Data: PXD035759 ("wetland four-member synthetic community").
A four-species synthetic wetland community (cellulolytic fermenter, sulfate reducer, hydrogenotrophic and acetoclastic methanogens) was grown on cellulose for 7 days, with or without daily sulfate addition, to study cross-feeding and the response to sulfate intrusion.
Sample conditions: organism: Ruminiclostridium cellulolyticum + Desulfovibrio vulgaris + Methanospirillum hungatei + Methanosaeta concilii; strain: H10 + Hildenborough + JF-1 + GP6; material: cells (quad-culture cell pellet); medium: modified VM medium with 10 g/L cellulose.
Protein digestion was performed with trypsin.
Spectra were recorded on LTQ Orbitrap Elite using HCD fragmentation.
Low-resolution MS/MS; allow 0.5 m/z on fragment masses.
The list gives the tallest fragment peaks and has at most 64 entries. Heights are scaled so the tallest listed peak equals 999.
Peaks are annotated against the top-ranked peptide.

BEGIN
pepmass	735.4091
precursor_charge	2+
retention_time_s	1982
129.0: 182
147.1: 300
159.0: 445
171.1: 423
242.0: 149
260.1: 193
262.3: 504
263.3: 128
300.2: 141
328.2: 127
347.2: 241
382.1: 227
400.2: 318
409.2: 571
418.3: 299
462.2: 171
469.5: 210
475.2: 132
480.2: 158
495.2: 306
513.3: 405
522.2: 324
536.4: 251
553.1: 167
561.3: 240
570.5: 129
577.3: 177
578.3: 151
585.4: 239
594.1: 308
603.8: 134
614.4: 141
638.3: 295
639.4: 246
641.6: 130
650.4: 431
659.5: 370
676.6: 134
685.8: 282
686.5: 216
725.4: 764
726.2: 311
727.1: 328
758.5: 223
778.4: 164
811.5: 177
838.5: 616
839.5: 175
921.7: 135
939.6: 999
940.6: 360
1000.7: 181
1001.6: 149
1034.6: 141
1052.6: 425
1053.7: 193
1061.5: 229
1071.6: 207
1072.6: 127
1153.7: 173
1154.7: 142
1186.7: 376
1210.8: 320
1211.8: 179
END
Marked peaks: 129.0 y1-H2O | 147.1 y1 | 171.1 b2 | 262.3 y2 | 409.2 y3 | 522.2 y4 | 536.4 y9++ | 594.1 y10++ | 650.4 y11++ | 659.5 y5 | 758.5 y6 | 811.5 b8 | 1000.7 y8 | 1061.5 b10 | 1071.6 y9 | 1072.6 y9 isotope | 1186.7 y10
Call: VAIDANKVHIFDK
Confidence: 99%
Elemental formula: C67H108N18O19 | Theoretical neutral mass: 1468.8038 Da | Precursor error: -0.1 ppm | Intensity explained: 30% | Cleavages seen: 10 of 12 | Protein's organism: Ruminiclostridium cellulolyticum | Precursor neutral mass: 1468.804 Da | Residues whose order the peaks leave open: V1-A2, N6-K7